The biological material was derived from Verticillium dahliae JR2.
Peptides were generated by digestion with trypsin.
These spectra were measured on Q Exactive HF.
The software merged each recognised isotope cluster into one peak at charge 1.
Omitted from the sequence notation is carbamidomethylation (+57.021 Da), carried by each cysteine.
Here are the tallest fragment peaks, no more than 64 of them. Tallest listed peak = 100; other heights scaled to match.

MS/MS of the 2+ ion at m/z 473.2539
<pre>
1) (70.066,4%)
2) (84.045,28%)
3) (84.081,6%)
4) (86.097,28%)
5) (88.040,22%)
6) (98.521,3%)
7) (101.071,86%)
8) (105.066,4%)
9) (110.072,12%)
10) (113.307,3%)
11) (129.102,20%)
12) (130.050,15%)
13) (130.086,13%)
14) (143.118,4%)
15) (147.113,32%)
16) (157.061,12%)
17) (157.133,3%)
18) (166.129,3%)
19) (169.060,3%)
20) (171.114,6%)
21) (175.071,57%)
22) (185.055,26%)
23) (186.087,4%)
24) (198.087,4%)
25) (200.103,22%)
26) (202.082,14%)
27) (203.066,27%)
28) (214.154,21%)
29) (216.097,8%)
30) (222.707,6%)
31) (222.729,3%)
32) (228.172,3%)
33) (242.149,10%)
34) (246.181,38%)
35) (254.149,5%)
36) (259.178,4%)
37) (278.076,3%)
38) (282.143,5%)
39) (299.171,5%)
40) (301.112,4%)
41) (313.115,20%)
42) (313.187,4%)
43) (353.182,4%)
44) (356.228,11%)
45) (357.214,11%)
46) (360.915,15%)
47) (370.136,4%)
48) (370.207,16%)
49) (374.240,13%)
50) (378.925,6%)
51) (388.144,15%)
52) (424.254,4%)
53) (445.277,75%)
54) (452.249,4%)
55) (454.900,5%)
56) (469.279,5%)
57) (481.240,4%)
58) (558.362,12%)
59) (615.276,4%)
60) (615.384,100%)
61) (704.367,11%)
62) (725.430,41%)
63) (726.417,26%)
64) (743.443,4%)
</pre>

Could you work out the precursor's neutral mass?
The calculation (m/z − 1.00728) × 2 returns 944.493 Da.

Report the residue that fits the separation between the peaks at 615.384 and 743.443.
They sit 128.059 apart, and that matches glutamine (Q) (residue mass 128.059).

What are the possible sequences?
DSQGIAQVK [near certain, 99%]

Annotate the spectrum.
84.045 imm(Q-NH3)
84.081 imm(K-NH3)
86.097 imm(L/I)
88.040 a1
101.071 imm(Q)
129.102 y1-H2O
130.086 y1-NH3
143.118 int(GI-CO)
147.113 y1
171.114 int(GI)
175.071 a2
185.055 b2-H2O
186.087 int(QG)
198.087 int(SQ-H2O)
200.103 int(AQ)
203.066 b2
216.097 int(SQ)
228.172 y2-H2O
242.149 int(GIA)
246.181 y2
299.171 int(QGI)
313.115 b3-H2O
313.187 int(IAQ)
356.228 y3-H2O
357.214 y3-NH3
370.136 b4-H2O
370.207 int(QGIA)
374.240 y3
388.144 b4
445.277 y4
558.362 y5
615.384 y6
726.417 y7-NH3
743.443 y7